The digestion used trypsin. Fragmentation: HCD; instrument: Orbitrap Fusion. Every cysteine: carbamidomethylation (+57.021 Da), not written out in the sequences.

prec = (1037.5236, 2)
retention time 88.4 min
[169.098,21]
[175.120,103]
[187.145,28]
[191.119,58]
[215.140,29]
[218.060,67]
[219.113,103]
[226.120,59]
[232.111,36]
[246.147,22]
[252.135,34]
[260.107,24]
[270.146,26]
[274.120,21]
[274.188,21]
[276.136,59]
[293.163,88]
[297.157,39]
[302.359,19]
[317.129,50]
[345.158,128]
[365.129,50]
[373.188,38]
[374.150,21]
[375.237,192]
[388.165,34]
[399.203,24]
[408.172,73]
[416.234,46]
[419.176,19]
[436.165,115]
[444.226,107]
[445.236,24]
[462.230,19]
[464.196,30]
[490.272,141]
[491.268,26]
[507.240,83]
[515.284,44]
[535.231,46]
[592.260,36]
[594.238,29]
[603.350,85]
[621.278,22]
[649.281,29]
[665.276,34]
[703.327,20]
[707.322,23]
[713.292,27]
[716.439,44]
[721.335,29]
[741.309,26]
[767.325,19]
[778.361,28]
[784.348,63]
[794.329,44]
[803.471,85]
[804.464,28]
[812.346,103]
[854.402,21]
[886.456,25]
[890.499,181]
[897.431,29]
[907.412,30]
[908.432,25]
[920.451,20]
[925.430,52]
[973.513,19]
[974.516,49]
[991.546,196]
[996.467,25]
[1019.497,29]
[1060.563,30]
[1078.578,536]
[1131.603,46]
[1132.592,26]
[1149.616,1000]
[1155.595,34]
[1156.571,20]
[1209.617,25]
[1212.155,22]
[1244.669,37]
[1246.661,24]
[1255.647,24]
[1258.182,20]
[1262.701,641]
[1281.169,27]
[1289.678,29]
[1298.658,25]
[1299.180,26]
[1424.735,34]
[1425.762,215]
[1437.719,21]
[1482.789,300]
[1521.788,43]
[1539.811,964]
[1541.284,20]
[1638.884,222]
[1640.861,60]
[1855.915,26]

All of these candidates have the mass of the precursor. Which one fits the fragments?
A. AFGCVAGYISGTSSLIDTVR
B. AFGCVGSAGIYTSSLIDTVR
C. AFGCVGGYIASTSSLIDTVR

Chosen: C (AFGCVGGYIASTSSLIDTVR). Matched fragment ions of the b and y series: 16 for A, 18 for B and 25 for C.

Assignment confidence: 99%
Marked peaks:
1149.616 y11
1539.811 y15
1262.701 y12
1078.578 y10
1482.789 y14
1638.884 y16
1425.762 y13
991.546 y9
375.237 y3
890.499 y8
436.165 b4
812.346 b8
219.113 b2
175.120 y1
803.471 y7
603.350 y5
507.240 a5
408.172 a4
218.060 int. GC
784.348 a8
276.136 b3
191.119 a2
925.430 b9
317.129 int. GCV
365.129 int. FGC
974.516 y9-NH3
1131.603 y11-H2O
535.231 b5
794.329 b8-H2O
716.439 y6
1521.788 y15-H2O
592.260 b6
232.111 int. CV-CO
464.196 int. FGCV
1060.563 y10-H2O
907.412 b9-H2O
649.281 b7
897.431 a9
1855.915 y18
1132.592 y11-NH3
996.467 b10
260.107 int. CV
374.150 int. GCVG
274.188 y2